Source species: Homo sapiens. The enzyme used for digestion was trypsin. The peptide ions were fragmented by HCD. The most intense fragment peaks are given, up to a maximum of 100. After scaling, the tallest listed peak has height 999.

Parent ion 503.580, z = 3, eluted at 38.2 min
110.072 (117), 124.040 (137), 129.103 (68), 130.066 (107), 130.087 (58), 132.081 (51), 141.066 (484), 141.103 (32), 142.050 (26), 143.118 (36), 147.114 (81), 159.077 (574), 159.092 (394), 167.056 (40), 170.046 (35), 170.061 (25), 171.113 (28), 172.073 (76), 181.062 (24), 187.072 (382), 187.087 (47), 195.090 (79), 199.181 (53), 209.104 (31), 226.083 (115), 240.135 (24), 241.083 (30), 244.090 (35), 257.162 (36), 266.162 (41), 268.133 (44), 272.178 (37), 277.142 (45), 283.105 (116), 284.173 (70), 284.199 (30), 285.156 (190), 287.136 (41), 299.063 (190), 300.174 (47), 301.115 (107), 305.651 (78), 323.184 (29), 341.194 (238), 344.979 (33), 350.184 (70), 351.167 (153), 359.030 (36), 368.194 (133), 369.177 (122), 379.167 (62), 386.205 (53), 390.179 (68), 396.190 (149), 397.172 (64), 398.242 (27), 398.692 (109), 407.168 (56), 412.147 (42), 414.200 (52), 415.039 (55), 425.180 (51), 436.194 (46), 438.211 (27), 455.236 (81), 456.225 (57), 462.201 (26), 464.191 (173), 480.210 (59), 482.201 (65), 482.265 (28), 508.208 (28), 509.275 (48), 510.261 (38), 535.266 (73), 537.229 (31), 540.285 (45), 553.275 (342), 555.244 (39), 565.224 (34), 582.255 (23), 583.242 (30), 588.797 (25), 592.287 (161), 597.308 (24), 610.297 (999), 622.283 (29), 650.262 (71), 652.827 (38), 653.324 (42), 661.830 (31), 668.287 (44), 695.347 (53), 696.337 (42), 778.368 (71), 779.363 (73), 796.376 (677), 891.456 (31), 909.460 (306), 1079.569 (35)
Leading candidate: GEENGLLWGPDGHK
Assignment confidence: 99%
Mods: none | Theoretical neutral mass: 1507.7056 Da | Bond coverage: 11 of 13 | Protein match: KN motif and ankyrin repeat domain-containing protein 4 (KANK4, Q5T7N3) | Species: Homo sapiens | Order not shown by the fragments: G1-E2, G5-L6
Fragment matches: imm H 110.07; y1-H2O 129.10; y1-NH3 130.09; int GL-CO 143.12; y1 147.11; a2 159.08; imm W 159.09; int GL 171.11; int NG 172.07; b2 187.07; int GH 195.09; y2-H2O 266.16; y5-H2O^2 268.13; int LW-CO 272.18; y5^2 277.14; int ENG-H2O 283.11; y2 284.17; int GLL 284.20; int NGL 285.16; int LW 300.17; int ENG 301.12; y6^2 305.65; y3-H2O 323.18; y3 341.19; y7-NH3^2 390.18; int NGLL 398.24; y7^2 398.69; int PDGH 407.17; b4-H2O 412.15; int ENGL 414.20; y4-H2O 438.21; y8^2 455.24; y4 456.23; y5-H2O 535.27; y10^2 540.29; y5 553.28; b6-H2O 582.26; b6-NH3 583.24; y11-NH3^2 588.80; y6-H2O 592.29; y11^2 597.31; y6 610.30; y12-H2O^2 652.83; y12-NH3^2 653.32; y12^2 661.83; y7-H2O 778.37; y7 796.38; y8-H2O 891.46; y8 909.46; y10 1079.57